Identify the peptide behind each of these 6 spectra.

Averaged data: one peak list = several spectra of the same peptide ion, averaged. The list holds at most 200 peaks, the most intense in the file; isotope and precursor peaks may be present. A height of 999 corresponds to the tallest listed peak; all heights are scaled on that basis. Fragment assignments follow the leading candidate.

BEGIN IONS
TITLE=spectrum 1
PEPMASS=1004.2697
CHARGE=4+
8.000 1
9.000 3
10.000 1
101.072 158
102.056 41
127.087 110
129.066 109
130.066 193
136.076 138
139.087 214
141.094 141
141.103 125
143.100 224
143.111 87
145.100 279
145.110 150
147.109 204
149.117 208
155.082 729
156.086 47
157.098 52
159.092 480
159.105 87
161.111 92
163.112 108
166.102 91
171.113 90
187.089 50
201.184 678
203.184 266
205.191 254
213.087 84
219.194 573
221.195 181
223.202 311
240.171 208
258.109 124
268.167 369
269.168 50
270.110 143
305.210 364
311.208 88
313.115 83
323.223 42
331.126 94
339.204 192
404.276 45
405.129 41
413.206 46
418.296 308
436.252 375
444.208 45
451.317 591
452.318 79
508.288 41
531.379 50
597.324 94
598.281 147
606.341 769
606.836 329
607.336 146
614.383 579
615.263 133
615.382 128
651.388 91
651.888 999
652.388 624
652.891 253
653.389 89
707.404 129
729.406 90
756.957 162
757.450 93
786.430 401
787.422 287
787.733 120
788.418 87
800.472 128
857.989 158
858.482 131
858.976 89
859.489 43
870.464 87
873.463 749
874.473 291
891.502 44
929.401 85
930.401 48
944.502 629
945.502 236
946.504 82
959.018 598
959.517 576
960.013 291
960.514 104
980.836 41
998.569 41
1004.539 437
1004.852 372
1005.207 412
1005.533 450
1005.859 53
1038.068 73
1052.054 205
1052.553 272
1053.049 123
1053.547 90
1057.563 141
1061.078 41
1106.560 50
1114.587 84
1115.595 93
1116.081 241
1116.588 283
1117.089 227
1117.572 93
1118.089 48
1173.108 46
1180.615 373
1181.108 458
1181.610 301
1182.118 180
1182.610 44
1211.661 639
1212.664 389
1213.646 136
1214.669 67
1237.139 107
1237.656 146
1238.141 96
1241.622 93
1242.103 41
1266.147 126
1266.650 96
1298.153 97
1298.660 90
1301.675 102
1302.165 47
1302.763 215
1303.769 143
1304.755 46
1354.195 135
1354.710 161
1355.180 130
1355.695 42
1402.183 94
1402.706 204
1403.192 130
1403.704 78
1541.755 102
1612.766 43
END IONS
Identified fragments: 451.32 = y1+, 614.38 = y2+, 729.41 = y3+, 786.43 = y4+, 873.46 = y5+, 944.50 = y6+, 1057.56 = y7+, 1114.59 = y8+, 1211.66 = y9+, 1541.76 = y13+, 436.25 = b1+, 707.40 = b4+, 870.46 = b5+, 1302.76 = b6+, 651.89 = b6++, 756.96 = b8++, 800.47 = b9++, 857.99 = b10++, 959.02 = b12++, 1052.05 = b13++, 1116.08 = b14++, 1180.62 = b15++, 1237.14 = b16++, 1402.18 = b20++, 597.32 = y9-H2O++, 127.09 = internal PG-CO, 129.07 = internal GA, 155.08 = internal PG, 171.11 = internal AV, 213.09 = internal DP, 258.11 = internal QE, 268.17 = internal PGL, 270.11 = internal DPG, 331.13 = internal GASD, 339.20 = internal PGLA, 405.13 = internal SDSD, 413.21 = internal PLSD, 615.26 = internal PLSDSD, 101.07 = imm(Q), 102.06 = imm(E), 136.08 = imm(Y), 159.09 = imm(W), 305.21 = tag ion, 156.09 = internal PG 13C, 269.17 = internal PGL 13C, 452.32 = y1+ 13C, 615.38 = y2+ 13C, 652.39 = b6++ 13C, 652.89 = b6++ 13C2, 653.39 = b6++ 13C3, 757.45 = b8++ 13C, 787.42 = y4+ 13C, 788.42 = y4+ 13C2, 858.48 = b10++ 13C, 858.98 = b10++ 13C2, 859.49 = b10++ 13C3, 874.47 = y5+ 13C, 945.50 = y6+ 13C, 946.50 = y6+ 13C2, 959.52 = b12++ 13C, 960.01 = b12++ 13C2, 960.51 = b12++ 13C3, 1052.55 = b13++ 13C, 1053.05 = b13++ 13C2, 1053.55 = b13++ 13C3, 1115.60 = y8+ 13C, 1116.59 = b14++ 13C, 1117.09 = b14++ 13C2, 1181.11 = b15++ 13C, 1181.61 = b15++ 13C2, 1182.12 = b15++ 13C3, 1212.66 = y9+ 13C, 1237.66 = b16++ 13C, 1238.14 = b16++ 13C2, 1303.77 = b6+ 13C, 1304.76 = b6+ 13C2, 1402.71 = b20++ 13C, 1403.19 = b20++ 13C2, 1403.70 = b20++ 13C3
Likeliest peptide: [iTRAQ8plex]-MAVTYK[iTRAQ8plex]PLSDSDWQELGASDPGLASGDYK[iTRAQ8plex] - 99%
Mods: an iTRAQ 8-plex tag on the N-terminus, an iTRAQ 8-plex tag on K6 and an iTRAQ 8-plex tag on K29; From protein: Outer membrane protein assembly factor BamC (bamC, P0A903); Residues: 276-304; Stretches of unproven order: A2-T4, P7-L8, S11-D12, G17-D20

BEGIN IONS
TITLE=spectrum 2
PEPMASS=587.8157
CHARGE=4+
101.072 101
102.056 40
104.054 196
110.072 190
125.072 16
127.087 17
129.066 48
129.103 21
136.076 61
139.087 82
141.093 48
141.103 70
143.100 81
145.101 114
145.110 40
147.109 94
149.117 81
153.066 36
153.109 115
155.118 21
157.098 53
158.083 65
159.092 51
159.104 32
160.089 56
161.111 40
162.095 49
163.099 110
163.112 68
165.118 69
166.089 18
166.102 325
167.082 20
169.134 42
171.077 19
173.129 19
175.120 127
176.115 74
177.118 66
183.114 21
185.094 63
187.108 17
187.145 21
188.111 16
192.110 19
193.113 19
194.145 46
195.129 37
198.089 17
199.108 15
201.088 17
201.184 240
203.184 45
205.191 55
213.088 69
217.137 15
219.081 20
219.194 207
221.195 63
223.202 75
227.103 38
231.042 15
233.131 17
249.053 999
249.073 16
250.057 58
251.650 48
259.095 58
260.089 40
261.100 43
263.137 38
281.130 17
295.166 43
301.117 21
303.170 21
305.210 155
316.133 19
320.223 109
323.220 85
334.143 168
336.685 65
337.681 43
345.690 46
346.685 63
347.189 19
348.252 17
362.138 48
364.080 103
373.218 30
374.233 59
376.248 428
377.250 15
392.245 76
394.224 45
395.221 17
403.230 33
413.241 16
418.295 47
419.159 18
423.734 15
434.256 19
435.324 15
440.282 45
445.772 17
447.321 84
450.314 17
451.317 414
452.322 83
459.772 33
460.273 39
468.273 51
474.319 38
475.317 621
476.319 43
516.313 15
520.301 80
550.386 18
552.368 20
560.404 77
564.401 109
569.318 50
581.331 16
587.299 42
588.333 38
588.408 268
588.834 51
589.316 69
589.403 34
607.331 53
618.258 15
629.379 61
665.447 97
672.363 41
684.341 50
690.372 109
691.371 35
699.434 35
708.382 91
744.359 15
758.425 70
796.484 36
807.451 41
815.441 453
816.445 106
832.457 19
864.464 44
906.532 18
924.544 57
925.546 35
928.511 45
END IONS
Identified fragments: 451.32 = y1+, 564.40 = y2+, 665.45 = y3+, 796.48 = y4+, 924.54 = y6+, 392.25 = b1+, 520.30 = b2+, 607.33 = b3+, 708.38 = b4+, 807.45 = b5+, 864.46 = b6+, 906.53 = y6-H2O+, 569.32 = y8-NH3++, 690.37 = b4-H2O+, 101.07 = imm(Q), 104.05 = imm(M), 305.21 = tag ion, 452.32 = y1+ 13C, 691.37 = b4-H2O+ 13C, 925.55 = y6+ 13C
Likeliest peptide: [iTRAQ8plex]-SQSTVGAGDSMVGAMTLK[iTRAQ8plex] - 99%
Mods: an iTRAQ 8-plex tag on the N-terminus and an iTRAQ 8-plex tag on K18; From protein: ATP-dependent 6-phosphofructokinase isozyme 2 (pfkB, P06999); Residues: 248-265; Stretches of unproven order: A7-V12, G13-A14

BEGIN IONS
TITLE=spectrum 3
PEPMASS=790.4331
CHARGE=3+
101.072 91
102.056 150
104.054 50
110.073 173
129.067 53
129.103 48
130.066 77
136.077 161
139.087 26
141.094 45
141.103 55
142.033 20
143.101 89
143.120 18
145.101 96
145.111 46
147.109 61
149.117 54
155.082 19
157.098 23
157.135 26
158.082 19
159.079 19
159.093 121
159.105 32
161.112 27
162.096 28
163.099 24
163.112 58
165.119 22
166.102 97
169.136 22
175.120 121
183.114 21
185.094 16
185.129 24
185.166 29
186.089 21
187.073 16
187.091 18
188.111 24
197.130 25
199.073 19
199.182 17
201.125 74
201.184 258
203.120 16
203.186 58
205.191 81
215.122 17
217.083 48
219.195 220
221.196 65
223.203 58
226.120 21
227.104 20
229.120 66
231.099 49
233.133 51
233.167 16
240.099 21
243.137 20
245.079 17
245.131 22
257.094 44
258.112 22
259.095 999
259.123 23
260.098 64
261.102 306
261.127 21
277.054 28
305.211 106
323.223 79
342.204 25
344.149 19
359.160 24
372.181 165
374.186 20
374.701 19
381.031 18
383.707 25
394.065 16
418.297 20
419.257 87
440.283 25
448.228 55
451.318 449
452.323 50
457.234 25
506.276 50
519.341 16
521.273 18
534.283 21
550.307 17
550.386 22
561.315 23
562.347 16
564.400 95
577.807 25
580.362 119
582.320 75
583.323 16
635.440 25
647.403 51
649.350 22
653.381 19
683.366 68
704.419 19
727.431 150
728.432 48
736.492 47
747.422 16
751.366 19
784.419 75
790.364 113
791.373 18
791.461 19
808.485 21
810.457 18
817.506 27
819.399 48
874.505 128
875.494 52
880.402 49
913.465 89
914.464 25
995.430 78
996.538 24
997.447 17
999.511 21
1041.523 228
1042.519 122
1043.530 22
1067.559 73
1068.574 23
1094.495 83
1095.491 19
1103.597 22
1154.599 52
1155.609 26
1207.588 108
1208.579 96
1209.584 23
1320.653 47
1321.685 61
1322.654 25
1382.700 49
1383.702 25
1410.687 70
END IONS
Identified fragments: 451.32 = y1+, 580.36 = y2+, 727.43 = y3+, 874.51 = y4+, 419.26 = b1+, 582.32 = b2+, 683.37 = b3+, 784.42 = b4+, 913.47 = b5+, 1041.52 = b6+, 1154.60 = b7+, 1382.70 = b9+, 562.35 = y2-H2O+, 342.20 = internal ILD, 359.16 = internal TEQ, 101.07 = imm(Q), 102.06 = imm(E), 136.08 = imm(Y), 305.21 = tag ion, 452.32 = y1+ 13C, 583.32 = b2+ 13C, 728.43 = y3+ 13C, 875.49 = y4+ 13C, 914.46 = b5+ 13C, 1042.52 = b6+ 13C, 1043.53 = b6+ 13C2, 1155.61 = b7+ 13C, 1383.70 = b9+ 13C
Likeliest peptide: [iTRAQ8plex]-NYTTEQILDLFFEK[iTRAQ8plex] - 99%
Mods: an iTRAQ 8-plex tag on the N-terminus and an iTRAQ 8-plex tag on K14; From protein: DNA-directed RNA polymerase subunit beta (rpoB, P0A8V2); Residues: 214-227; Stretches of unproven order: L8-D9

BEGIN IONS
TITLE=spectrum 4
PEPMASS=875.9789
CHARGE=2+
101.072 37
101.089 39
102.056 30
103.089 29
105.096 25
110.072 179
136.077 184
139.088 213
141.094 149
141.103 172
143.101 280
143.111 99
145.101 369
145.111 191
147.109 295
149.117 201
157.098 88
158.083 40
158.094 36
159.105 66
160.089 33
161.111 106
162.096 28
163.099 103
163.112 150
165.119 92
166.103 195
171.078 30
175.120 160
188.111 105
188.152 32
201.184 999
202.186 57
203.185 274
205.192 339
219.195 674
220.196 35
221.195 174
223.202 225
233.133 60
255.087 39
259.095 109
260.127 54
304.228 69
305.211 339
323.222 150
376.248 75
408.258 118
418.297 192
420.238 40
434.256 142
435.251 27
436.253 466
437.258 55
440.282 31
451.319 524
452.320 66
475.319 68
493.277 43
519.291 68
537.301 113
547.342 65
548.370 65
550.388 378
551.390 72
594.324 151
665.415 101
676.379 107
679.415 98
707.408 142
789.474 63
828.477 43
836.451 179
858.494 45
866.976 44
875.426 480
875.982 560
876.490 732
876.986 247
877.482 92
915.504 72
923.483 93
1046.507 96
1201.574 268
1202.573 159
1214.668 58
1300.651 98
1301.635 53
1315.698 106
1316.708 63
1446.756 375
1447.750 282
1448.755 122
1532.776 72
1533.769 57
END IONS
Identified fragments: 451.32 = y1+, 550.39 = y2+, 665.42 = y3+, 828.48 = y4+, 915.50 = y5+, 1214.67 = y8+, 1315.70 = y9+, 436.25 = b1+, 537.30 = b2+, 594.32 = b3+, 707.41 = b4+, 836.45 = b5+, 923.48 = b6+, 1201.57 = b8+, 1300.65 = b9+, 519.29 = b2-H2O+, 408.26 = a1+, 679.42 = a4+, 866.98 = precursor-H2O++, 875.98 = precursor++, 102.06 = imm(E), 136.08 = imm(Y), 305.21 = tag ion, 437.26 = b1+ 13C, 452.32 = y1+ 13C, 551.39 = y2+ 13C, 876.49 = precursor++ 13C, 876.99 = precursor++ 13C2, 877.48 = precursor++ 13C3, 1202.57 = b8+ 13C, 1301.64 = b9+ 13C, 1316.71 = y9+ 13C
Likeliest peptide: [iTRAQ8plex]-MTGLESYDVK[iTRAQ8plex] - 99%
Mods: an iTRAQ 8-plex tag on the N-terminus and an iTRAQ 8-plex tag on K10; Stretches of unproven order: none

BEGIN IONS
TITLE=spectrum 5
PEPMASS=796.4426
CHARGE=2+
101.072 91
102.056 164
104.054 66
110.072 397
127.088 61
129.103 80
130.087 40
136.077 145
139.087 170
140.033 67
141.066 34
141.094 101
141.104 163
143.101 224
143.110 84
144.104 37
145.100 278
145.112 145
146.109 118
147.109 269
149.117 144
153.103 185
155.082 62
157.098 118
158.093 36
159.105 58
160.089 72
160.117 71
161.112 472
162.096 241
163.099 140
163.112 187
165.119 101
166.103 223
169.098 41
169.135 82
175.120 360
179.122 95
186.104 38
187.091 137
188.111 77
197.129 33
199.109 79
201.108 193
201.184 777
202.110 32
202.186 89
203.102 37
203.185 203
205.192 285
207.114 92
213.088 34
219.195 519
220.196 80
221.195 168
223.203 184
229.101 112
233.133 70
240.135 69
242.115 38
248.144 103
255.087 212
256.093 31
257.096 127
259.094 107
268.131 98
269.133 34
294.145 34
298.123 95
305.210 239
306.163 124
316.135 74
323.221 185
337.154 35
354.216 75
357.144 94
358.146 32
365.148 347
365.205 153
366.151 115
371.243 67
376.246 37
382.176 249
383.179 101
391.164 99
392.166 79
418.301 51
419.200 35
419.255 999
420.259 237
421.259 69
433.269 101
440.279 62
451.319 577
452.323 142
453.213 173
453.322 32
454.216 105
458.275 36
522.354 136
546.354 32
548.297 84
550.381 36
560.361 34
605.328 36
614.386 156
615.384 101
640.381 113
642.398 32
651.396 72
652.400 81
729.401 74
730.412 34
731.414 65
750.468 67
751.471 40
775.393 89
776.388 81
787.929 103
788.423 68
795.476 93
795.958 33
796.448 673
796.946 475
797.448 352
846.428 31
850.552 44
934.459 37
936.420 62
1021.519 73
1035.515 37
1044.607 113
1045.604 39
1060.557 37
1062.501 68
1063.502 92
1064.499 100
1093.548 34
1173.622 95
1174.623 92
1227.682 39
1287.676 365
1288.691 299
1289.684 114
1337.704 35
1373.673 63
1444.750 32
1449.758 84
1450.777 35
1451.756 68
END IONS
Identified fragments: 175.12 = y1+, 371.24 = y3+, 458.28 = y4+, 642.40 = y6+, 1044.61 = y10+, 1173.62 = y11+, 419.26 = b1+, 548.30 = b2+, 605.33 = b3+, 1021.52 = b7+, 158.09 = y1-NH3+, 354.22 = y3-NH3+, 440.28 = y4-H2O+, 787.93 = precursor-NH3++, 796.45 = precursor++, 102.06 = imm(E), 104.05 = imm(M), 305.21 = tag ion, 420.26 = b1+ 13C, 421.26 = b1+ 13C2, 788.42 = precursor-NH3++ 13C, 796.95 = precursor++ 13C, 797.45 = precursor++ 13C2, 1045.60 = y10+ 13C, 1174.62 = y11+ 13C
Likeliest peptide: [iTRAQ8plex]-NEGMTLALSPVR - 90%
Mods: an iTRAQ 8-plex tag on the N-terminus; Stretches of unproven order: M4-L6, P10-V11

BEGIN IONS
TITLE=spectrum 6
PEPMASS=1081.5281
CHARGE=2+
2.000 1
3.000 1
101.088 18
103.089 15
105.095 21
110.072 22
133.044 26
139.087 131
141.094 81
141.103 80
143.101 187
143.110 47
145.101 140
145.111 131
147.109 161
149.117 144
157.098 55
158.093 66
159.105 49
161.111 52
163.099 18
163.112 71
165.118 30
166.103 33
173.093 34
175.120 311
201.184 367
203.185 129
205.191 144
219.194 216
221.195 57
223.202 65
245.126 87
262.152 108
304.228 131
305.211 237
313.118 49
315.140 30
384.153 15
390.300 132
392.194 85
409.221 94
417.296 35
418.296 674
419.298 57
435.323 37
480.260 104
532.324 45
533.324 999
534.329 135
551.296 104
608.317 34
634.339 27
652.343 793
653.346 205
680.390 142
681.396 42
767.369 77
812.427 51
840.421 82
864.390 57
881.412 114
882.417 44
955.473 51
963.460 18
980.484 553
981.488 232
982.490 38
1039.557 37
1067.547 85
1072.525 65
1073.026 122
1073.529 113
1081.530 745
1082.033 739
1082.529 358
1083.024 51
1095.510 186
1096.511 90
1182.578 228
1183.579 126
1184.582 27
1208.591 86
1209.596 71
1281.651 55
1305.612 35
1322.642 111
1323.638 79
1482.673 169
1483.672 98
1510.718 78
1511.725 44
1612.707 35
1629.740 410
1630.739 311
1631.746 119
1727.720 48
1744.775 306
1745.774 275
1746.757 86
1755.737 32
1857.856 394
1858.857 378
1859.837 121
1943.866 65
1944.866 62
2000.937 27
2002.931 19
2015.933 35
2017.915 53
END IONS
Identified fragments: 175.12 = y1+, 262.15 = y2+, 409.22 = y3+, 480.26 = y4+, 551.30 = y5+, 652.34 = y6+, 767.37 = y7+, 881.41 = y8+, 980.48 = y9+, 1095.51 = y10+, 1208.59 = y11+, 1322.64 = y12+, 1482.67 = y13+, 1629.74 = y14+, 1744.78 = y15+, 418.30 = b1+, 533.32 = b2+, 680.39 = b3+, 840.42 = b4+, 1067.55 = b6+, 1182.58 = b7+, 1281.65 = b8+, 1510.72 = b10+, 158.09 = y1-NH3+, 245.13 = y2-NH3+, 392.19 = y3-NH3+, 634.34 = y6-H2O+, 864.39 = y8-NH3+, 963.46 = y9-NH3+, 1305.61 = y12-NH3+, 1612.71 = y14-NH3+, 1727.72 = y15-NH3+, 390.30 = a1+, 812.43 = a4+, 1039.56 = a6+, 1072.53 = precursor-H2O++, 1073.03 = precursor-NH3++, 1081.53 = precursor++, 145.10 = internal TA-CO, 173.09 = internal TA, 133.04 = imm(C(cam)), 305.21 = tag ion, 419.30 = b1+ 13C, 534.33 = b2+ 13C, 653.35 = y6+ 13C, 681.40 = b3+ 13C, 882.42 = y8+ 13C, 981.49 = y9+ 13C, 982.49 = y9+ 13C2, 1073.53 = precursor-NH3++ 13C, 1082.03 = precursor++ 13C, 1082.53 = precursor++ 13C2, 1083.02 = precursor++ 13C3, 1096.51 = y10+ 13C, 1183.58 = b7+ 13C, 1184.58 = b7+ 13C2, 1209.60 = y11+ 13C, 1323.64 = y12+ 13C, 1483.67 = y13+ 13C, 1511.73 = b10+ 13C, 1630.74 = y14+ 13C, 1631.75 = y14+ 13C2, 1745.77 = y15+ 13C, 1746.76 = y15+ 13C2
Likeliest peptide: [iTRAQ8plex]-LDFC[Carbamidomethyl]NLDVNDTAAFSR - 99%
Mods: an iTRAQ 8-plex tag on the N-terminus and carbamidomethylation on C4; From protein: Glucose-6-phosphate 1-dehydrogenase (zwf, P0AC53); Residues: 86-101; Stretches of unproven order: none

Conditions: Species: Escherichia coli. Fragmentation was carried out by HCD.